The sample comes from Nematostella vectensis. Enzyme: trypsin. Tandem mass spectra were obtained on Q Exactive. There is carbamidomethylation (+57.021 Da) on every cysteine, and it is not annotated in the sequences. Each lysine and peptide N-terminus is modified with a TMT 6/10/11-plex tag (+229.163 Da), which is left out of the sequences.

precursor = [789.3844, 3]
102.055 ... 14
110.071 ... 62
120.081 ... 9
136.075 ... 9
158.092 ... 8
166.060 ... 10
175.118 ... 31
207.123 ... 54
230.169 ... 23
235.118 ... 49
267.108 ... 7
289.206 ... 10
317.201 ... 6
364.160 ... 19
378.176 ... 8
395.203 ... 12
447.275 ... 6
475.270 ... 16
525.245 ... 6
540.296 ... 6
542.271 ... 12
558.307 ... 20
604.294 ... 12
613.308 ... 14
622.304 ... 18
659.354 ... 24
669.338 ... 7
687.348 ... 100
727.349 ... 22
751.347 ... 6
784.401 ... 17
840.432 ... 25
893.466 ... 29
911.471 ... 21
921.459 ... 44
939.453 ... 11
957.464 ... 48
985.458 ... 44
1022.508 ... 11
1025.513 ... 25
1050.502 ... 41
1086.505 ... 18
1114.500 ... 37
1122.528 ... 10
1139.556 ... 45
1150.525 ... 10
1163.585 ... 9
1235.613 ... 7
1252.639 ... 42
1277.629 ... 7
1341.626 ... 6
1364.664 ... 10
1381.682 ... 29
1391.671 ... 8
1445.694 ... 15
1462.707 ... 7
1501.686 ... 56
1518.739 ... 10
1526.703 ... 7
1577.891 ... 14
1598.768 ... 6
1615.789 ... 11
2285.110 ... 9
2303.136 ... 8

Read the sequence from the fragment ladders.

Converting the precursor at m/z 789.3844 (3+) to neutral mass gives 2365.131 Da.

y ladder (C-terminus first), start = water + proton (19.018):
y1 175.118: +156.100 = R
y3 395.203: +220.085 = a gap, perhaps G + Y
y4 542.271: +147.068 = F
y5 613.308: +71.037 = A
y6 727.349: +114.041 = N
y7 840.432: +113.083 = L/I
y8 911.471: +71.039 = A
y9 1025.513: +114.042 = N
y10 1139.556: +114.043 = N
y11 1252.639: +113.083 = L/I
y12 1381.682: +129.043 = E
y13 1518.739: +137.057 = H
y14 1615.789: +97.050 = P
Remaining mass between the last y ion and MH+: 750.35 = an unassigned stretch

b series read N-terminus first; origin at a proton (1.007):
b1 317.201: +316.194 = S with the terminal +229.16
b3 475.270: +158.069 = a gap, perhaps A + S, or G + T
b4 622.304: +147.034 = M(+15.99)
b5 751.347: +129.043 = E
b7 985.458: +234.111 = a gap, perhaps A + Y, or F + S, or H + P
b8 1114.500: +129.042 = E
b10 1341.626: +227.126 = a gap, perhaps A + R, or L/I + N, or Q + V
b12 1526.703: +185.077 = a gap, perhaps A + N, or G + Q

Reading, N- to C-terminus: S{158.069}M[Oxidation]EPHELNNALNAF{220.085}R (unresolved stretches are given as masses). Each L may be isoleucine.

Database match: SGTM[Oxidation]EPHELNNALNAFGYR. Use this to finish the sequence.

Gap 158.069 -> GT (158.069)
Gap 220.085 -> GY (220.085)
The whole peptide comes to 2365.132 Da, against 2365.131 measured.

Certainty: confident
Marked peaks: {"immonium E": 102.055, "immonium H": 110.071, "immonium F": 120.081, "immonium Y": 136.075, "y1-NH3+": 158.092, "y1+": 175.118, "int PH-CO": 207.123, "intact tag": 230.169, "int PH": 235.118, "int HE": 267.108, "a1+": 289.206, "b1+": 317.201, "int EPH": 364.160, "y3-NH3+": 378.176, "y3+": 395.203, "a3+": 447.275, "b3+": 475.270, "y4-NH3+": 525.245, "y4+": 542.271, "b4-CH4SO+": 558.307, "b4-H2O+": 604.294, "y5+": 613.308, "b4+": 622.304, "b5-CH4SO+": 687.348, "y6+": 727.349, "b5+": 751.347, "b6-CH4SO+": 784.401, "y7+": 840.432, "y8+": 911.471, "b7-CH4SO+": 921.459, "a7+": 957.464, "b7+": 985.458, "y9+": 1025.513, "b8-CH4SO+": 1050.502, "a8+": 1086.505, "b8+": 1114.500, "y10-NH3+": 1122.528, "y10+": 1139.556, "b9-CH4SO+": 1163.585, "y11-NH3+": 1235.613, "y11+": 1252.639, "b10-CH4SO+": 1277.629, "b10+": 1341.626, "y12-NH3+": 1364.664, "y12+": 1381.682, "b11-CH4SO+": 1391.671, "b12-CH4SO+": 1462.707, "y13+": 1518.739, "b12+": 1526.703, "y14-NH3+": 1598.768, "y14+": 1615.789}